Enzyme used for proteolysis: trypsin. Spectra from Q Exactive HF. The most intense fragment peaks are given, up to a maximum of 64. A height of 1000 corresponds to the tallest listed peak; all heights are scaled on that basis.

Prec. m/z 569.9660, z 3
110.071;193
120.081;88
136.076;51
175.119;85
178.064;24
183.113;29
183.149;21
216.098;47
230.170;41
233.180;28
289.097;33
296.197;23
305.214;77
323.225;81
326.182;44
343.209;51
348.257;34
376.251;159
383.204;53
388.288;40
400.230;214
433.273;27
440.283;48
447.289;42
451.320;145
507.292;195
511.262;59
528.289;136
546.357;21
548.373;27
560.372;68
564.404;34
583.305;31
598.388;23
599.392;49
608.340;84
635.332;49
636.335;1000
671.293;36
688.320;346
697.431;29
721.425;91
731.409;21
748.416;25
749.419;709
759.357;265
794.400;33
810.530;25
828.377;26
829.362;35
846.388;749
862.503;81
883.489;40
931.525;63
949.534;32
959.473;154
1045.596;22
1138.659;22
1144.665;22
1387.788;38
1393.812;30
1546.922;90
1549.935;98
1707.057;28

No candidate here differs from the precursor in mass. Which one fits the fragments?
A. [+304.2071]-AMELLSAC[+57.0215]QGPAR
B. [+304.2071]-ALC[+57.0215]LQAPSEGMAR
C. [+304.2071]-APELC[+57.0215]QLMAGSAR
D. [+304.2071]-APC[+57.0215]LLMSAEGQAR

A
b and y ion matches: 14 for A, 2 for B, 2 for C and 2 for D.

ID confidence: 0.99
Annotation: 175.119 is y(1)+; 289.097 is C[+57.0215]Q internal; 305.214 is whole tag; 326.182 is y(3)-NH3+; 343.209 is y(3)+; 348.257 is a(1)+; 376.251 is b(1)+; 383.204 is y(4)-NH3+; 400.230 is y(4)+; 507.292 is b(2)+; 511.262 is y(5)-NH3+; 528.289 is y(5)+; 608.340 is a(3)+; 636.335 is b(3)+; 671.293 is y(6)-NH3+; 688.320 is y(6)+; 721.425 is a(4)+; 731.409 is b(4)-H2O+; 749.419 is b(4)+; 759.357 is y(7)+; 828.377 is y(8)-H2O+; 829.362 is y(8)-NH3+; 846.388 is y(8)+; 862.503 is b(5)+; 931.525 is b(6)-H2O+; 949.534 is b(6)+; 959.473 is y(9)+